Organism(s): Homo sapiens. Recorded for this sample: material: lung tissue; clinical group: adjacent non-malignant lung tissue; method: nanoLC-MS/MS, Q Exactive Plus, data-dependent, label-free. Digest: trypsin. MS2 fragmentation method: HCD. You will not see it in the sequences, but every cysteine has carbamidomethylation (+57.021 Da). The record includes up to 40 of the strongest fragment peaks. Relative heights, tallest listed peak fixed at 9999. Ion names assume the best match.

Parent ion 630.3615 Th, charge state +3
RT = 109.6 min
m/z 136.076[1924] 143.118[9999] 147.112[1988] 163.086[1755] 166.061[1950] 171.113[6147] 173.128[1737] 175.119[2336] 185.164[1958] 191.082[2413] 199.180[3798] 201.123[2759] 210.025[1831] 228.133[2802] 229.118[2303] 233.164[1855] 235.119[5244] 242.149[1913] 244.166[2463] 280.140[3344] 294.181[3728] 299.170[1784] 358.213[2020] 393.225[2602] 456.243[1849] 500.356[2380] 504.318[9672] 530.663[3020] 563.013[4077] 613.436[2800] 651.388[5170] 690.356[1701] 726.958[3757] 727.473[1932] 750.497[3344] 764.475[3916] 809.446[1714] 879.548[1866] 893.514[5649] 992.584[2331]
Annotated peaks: 143.118: a_2, 147.112: y_1, 171.113: b_2, 173.128: TV-28 internal, 201.123: TV internal, 228.133: VAG internal, 229.118: ID internal, 242.149: b_3, 294.181: y_2, 299.170: b_4, 358.213: IFP internal, 504.318: y_4, 651.388: y_5, 764.475: y_6, 893.514: y_7, 992.584: y_8
Sequence: AVAGVIDLGTVEIFPIFK
Match confidence: 99%
Modifications: none; Precursor mass error: -4.4 ppm; Cleavages seen: 10 of 17; Protein match: Microtubule-actin cross-linking factor 1, isoforms 1/2/3/4/5 (MACF1, Q9UPN3); Position in protein: 1547-1564; Organism: Homo sapiens; Observed mass: 1888.063 Da; Order not fixed by the main ion series: A1-V2, V5-T10, P15-I16